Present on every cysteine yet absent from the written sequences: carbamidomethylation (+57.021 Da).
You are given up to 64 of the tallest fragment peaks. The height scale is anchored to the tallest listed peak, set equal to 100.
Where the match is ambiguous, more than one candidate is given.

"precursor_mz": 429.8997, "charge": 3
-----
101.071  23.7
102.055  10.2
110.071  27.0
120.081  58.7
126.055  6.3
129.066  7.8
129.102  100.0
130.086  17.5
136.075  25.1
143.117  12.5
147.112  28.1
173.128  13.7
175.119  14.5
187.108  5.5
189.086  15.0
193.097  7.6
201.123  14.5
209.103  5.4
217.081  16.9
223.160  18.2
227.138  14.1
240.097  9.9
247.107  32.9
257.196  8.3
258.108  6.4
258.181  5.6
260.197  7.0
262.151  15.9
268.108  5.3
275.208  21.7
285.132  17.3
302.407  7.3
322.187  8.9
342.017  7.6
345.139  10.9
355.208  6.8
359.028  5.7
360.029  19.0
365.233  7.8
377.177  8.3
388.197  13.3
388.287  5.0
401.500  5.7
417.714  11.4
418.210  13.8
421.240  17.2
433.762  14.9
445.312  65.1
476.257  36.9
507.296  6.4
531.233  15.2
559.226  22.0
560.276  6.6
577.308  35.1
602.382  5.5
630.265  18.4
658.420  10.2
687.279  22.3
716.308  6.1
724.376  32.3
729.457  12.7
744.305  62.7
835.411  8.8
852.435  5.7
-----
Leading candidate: [Gln->pyro-Glu]-QYFHAGGVGLKK, secure
Modified residues: cyclisation to pyroglutamate on the N-terminus
Chemical formula: C61H90N16O15
Theoretical neutral mass: 1286.6772 Da
Error: +0.1 ppm
Bond coverage: 10 of 11
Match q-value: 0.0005
Fragment matches: 101.071 [immonium Q] | 110.071 [immonium H] | 120.081 [immonium F] | 129.066 [int AG] | 129.102 [y1-H2O] | 130.086 [y1-NH3] | 136.075 [immonium Y] | 147.112 [y1] | 209.103 [int HA] | 223.160 [y4^2+] | 247.107 [a2] | 257.196 [y2-H2O] | 258.181 [y2-NH3] | 275.208 [y2] | 285.132 [int FH] | 365.233 [y8^2+] | 388.287 [y3] | 433.762 [y9^2+] | 445.312 [y4] | 507.296 [y10^2+] | 531.233 [a4] | 559.226 [b4] | 630.265 [b5] | 658.420 [y7] | 687.279 [b6] | 716.308 [a7] | 729.457 [y8] | 744.305 [b7]

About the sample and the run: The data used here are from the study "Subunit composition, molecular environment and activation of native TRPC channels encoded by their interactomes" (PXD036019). Species in the dataset: Mus musculus and Rattus norvegicus. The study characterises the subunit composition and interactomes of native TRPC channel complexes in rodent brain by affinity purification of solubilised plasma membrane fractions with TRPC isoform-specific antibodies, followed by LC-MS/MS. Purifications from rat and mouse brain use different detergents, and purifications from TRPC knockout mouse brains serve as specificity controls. Digestion protease: trypsin.